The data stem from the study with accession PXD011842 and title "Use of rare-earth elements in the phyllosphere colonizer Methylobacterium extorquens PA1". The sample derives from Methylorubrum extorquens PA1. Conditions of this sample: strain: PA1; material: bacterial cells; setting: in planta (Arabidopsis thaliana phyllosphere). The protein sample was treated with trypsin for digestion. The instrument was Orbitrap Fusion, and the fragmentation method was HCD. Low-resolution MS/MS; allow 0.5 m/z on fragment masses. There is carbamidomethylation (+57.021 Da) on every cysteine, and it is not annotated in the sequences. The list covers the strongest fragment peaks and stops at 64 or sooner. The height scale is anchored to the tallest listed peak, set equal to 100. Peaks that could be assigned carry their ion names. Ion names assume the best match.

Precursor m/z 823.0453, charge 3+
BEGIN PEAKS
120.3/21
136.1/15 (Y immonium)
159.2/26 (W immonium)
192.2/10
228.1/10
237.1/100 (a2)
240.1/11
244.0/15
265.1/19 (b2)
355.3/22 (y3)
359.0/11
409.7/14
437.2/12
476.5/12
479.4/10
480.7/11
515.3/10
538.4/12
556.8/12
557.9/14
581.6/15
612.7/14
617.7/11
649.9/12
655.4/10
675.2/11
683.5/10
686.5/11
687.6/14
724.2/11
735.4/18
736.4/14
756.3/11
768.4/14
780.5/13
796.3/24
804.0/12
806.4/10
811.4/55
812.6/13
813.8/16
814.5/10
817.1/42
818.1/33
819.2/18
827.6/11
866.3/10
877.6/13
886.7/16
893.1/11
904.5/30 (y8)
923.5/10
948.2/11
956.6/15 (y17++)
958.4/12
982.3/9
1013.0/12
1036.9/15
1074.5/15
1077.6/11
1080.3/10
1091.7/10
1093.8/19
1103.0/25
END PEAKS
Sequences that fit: {"TYGSFTFNETTGAWSYALDHAK": "90%"}
Modified residues: none; Theoretical neutral mass: 2466.1128 Da; Precursor error: +0.5 ppm; Matched intensity: 22%; Backbone bonds with an ion: 4 of 21; From protein: VCBS domain-containing protein (KEC54_00535, A0AAX3WF91); Taxon: Methylorubrum extorquens; Order not fixed by the main ion series: T1-Y2, G3-F5, T6-W14, S15-D19, H20-K22